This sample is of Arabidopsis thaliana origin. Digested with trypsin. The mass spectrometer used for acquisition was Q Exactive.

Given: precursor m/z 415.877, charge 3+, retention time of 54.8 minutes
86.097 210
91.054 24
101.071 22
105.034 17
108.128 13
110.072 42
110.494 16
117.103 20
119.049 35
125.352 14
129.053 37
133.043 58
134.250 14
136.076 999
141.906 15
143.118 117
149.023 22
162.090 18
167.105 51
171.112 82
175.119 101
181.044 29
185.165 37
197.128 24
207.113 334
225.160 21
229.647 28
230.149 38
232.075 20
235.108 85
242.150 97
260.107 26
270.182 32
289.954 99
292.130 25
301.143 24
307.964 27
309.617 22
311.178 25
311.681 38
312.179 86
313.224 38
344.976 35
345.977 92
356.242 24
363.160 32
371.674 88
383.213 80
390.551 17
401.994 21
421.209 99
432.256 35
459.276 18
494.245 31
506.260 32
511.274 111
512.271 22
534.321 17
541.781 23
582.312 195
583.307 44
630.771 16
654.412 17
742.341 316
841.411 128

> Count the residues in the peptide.
The peptide has 11 residues.

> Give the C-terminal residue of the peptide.
The residue is arginine (R).

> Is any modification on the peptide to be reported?
Yes (carbamidomethylation on C6).

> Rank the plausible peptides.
{"YAGLVC[+57.0215]AQAHR": "firm"}

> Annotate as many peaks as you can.
175.12 is y1 | 312.18 is y2 | 383.21 is y3 | 511.27 is y4 | 582.31 is y5 | 742.34 is y6 | 371.67 is y6^2 | 841.41 is y7 | 421.21 is y7^2 | 506.26 is y9^2 | 541.78 is y10^2 | 235.11 is b2 | 292.13 is b3 | 494.25 is y4-NH3 | 363.16 is y6-NH3^2 | 207.11 is a2 | 143.12 is int GL-CO | 171.11 is int GL | 232.08 is int C[+57.0215]A | 242.15 is int AGL | 260.11 is int VC[+57.0215] | 270.18 is int GLV | 86.10 is imm(L/I) | 101.07 is imm(Q) | 110.07 is imm(H) | 133.04 is imm(C(cam)) | 136.08 is imm(Y)

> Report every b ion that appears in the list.
b2 and b3.

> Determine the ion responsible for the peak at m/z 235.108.
m/z: 235.108 | Ion: b2 | Description: the first 2 residues (YA), charge 1+

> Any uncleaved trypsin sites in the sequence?
The peptide contains none.